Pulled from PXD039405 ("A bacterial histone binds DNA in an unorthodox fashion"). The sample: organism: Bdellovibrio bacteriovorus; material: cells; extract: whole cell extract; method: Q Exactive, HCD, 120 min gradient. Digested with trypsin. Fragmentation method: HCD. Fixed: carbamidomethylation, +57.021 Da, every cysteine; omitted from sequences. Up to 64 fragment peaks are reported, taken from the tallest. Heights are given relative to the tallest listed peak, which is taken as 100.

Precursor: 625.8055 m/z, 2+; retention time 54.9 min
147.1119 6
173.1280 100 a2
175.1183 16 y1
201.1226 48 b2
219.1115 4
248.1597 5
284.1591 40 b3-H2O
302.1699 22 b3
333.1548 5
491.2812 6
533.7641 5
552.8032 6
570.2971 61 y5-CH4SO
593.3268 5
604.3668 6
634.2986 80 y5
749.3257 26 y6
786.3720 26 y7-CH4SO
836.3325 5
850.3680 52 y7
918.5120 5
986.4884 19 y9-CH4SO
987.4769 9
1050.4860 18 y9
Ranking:
- SITVTDPNM[Oxidation]TR: very strong
Mods: oxidation on M9; Mass error: -0.6 ppm; Bond coverage: 6 of 10; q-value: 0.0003; Protein match: UDP-glucose 4-epimerase (capE, Q6MME2); Measured neutral mass: 1249.596 Da